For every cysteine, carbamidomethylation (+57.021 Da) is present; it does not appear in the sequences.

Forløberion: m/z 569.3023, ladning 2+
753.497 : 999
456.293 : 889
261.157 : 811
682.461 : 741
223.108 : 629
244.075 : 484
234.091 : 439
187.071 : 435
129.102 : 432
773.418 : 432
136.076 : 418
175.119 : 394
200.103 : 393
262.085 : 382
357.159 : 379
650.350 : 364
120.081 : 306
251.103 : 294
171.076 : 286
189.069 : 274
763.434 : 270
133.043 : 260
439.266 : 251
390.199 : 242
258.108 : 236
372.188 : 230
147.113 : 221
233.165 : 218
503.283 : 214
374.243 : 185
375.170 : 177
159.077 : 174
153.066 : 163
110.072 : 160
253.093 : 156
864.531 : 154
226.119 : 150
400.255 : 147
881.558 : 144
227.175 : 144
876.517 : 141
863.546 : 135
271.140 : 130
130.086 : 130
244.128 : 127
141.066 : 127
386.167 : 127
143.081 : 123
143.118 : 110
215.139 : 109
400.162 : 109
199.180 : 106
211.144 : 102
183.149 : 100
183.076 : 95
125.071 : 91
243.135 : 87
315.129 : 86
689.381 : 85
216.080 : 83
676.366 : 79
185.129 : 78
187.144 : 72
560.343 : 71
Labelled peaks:
| m/z | ion |
|---|---|
| 120.081 | imm. F |
| 129.102 | y1-H2O |
| 130.086 | y1-NH3 |
| 133.043 | a1 |
| 147.113 | y1 |
| 234.091 | a2 |
| 244.075 | b2-H2O |
| 244.128 | y2-NH3 |
| 261.157 | y2 |
| 262.085 | b2 |
| 357.159 | b3-H2O |
| 372.188 | y3-H2O |
| 374.243 | int. IIF |
| 375.170 | b3 |
| 390.199 | y3 |
| 503.283 | y4 |
| 650.350 | y5 |
| 763.434 | y6 |
| 876.517 | y7 |
Candidate: CTIIFLENK, near certain, 99%
Calculated monoisotopic mass: 1136.5900 Da
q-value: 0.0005
Residues the ladder does not order: C1-T2

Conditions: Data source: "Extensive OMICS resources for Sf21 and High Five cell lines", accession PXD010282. Species listed for the study: Spodoptera frugiperda and Trichoplusia ni. The sample: strain: Sf21; material: cells; extract: tryptic peptides, high pH reversed-phase prefractionated; method: MaxQuant Andromeda peak list, HCD FTMS. The protease used was trypsin. These are deconvoluted peaks, so an ion of higher charge, the precursor included, can appear at its 1+ m/z.